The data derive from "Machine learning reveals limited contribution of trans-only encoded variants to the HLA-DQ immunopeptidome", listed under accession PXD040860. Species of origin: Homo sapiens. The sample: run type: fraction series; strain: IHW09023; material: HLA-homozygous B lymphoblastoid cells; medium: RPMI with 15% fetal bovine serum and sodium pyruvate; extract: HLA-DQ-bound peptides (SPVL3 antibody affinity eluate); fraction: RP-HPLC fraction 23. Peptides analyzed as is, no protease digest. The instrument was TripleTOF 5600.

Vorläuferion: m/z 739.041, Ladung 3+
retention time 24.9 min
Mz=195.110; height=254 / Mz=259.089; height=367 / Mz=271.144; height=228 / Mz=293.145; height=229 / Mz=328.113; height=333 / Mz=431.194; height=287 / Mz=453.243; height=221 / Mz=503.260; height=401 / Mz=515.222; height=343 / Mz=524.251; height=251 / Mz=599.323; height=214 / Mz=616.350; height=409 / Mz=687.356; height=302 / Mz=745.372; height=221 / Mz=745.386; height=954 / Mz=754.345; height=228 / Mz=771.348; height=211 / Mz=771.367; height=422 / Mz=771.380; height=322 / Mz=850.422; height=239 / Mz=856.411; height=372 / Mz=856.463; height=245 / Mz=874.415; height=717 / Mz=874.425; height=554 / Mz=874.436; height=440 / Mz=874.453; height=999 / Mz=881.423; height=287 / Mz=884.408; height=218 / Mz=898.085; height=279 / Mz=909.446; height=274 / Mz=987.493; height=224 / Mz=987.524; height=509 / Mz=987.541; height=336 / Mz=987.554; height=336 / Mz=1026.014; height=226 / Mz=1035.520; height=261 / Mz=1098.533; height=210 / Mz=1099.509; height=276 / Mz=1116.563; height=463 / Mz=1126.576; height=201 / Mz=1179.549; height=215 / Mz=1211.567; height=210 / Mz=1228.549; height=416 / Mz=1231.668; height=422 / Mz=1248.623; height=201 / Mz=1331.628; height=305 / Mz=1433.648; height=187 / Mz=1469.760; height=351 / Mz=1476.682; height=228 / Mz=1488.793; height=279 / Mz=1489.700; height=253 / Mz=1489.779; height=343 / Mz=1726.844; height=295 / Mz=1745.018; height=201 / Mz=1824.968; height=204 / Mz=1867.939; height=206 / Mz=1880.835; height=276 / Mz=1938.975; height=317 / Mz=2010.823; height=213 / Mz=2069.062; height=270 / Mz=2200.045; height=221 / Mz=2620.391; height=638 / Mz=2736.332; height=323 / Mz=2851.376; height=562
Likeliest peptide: (pyro)-QKSQSTQISQELEELRAEQ, 99%
PTMs: cyclisation to pyroglutamate on the N-terminus | Elemental formula: C91H151N27O37 | Explained intensity: 34% | Backbone bonds with an ion: 9 of 18 | Organism: Homo sapiens | Residues whose order the peaks leave open: Q1-Q7, S9-Q10, R16-E18
Peak identities:
Mz=195.110; height=254; annotation=unassigned / Mz=259.089; height=367; annotation=y2-NH3 / Mz=271.144; height=228; annotation=unassigned / Mz=293.145; height=229; annotation=unassigned / Mz=328.113; height=333; annotation=unassigned / Mz=431.194; height=287; annotation=unassigned / Mz=453.243; height=221; annotation=unassigned / Mz=503.260; height=401; annotation=y4 / Mz=515.222; height=343; annotation=unassigned / Mz=524.251; height=251; annotation=b5-H2O / Mz=599.323; height=214; annotation=y5-NH3 / Mz=616.350; height=409; annotation=y5 / Mz=687.356; height=302; annotation=unassigned / Mz=745.372; height=221; annotation=unassigned / Mz=745.386; height=954; annotation=y6 / Mz=754.345; height=228; annotation=b7-NH3 / Mz=771.348; height=211; annotation=unassigned / Mz=771.367; height=422; annotation=b7 / Mz=771.380; height=322; annotation=unassigned / Mz=850.422; height=239; annotation=unassigned / Mz=856.411; height=372; annotation=y7-H2O / Mz=856.463; height=245; annotation=unassigned / Mz=874.415; height=717; annotation=unassigned / Mz=874.425; height=554; annotation=y7 / Mz=874.436; height=440; annotation=unassigned / Mz=874.453; height=999; annotation=unassigned / Mz=881.423; height=287; annotation=unassigned / Mz=884.408; height=218; annotation=unassigned / Mz=898.085; height=279; annotation=unassigned / Mz=909.446; height=274; annotation=unassigned / Mz=987.493; height=224; annotation=unassigned / Mz=987.524; height=509; annotation=y8 / Mz=987.541; height=336; annotation=unassigned / Mz=987.554; height=336; annotation=unassigned / Mz=1026.014; height=226; annotation=b18-H2O²⁺ / Mz=1035.520; height=261; annotation=unassigned / Mz=1098.533; height=210; annotation=y9-H2O / Mz=1099.509; height=276; annotation=b10 / Mz=1116.563; height=463; annotation=y9 / Mz=1126.576; height=201; annotation=unassigned / Mz=1179.549; height=215; annotation=unassigned / Mz=1211.567; height=210; annotation=b11-NH3 / Mz=1228.549; height=416; annotation=b11 / Mz=1231.668; height=422; annotation=unassigned / Mz=1248.623; height=201; annotation=unassigned / Mz=1331.628; height=305; annotation=y11 / Mz=1433.648; height=187; annotation=unassigned / Mz=1469.760; height=351; annotation=unassigned / Mz=1476.682; height=228; annotation=unassigned / Mz=1488.793; height=279; annotation=unassigned / Mz=1489.700; height=253; annotation=unassigned / Mz=1489.779; height=343; annotation=unassigned / Mz=1726.844; height=295; annotation=unassigned / Mz=1745.018; height=201; annotation=unassigned / Mz=1824.968; height=204; annotation=unassigned / Mz=1867.939; height=206; annotation=unassigned / Mz=1880.835; height=276; annotation=unassigned / Mz=1938.975; height=317; annotation=unassigned / Mz=2010.823; height=213; annotation=unassigned / Mz=2069.062; height=270; annotation=b18 / Mz=2200.045; height=221; annotation=unassigned / Mz=2620.391; height=638; annotation=unassigned / Mz=2736.332; height=323; annotation=unassigned / Mz=2851.376; height=562; annotation=unassigned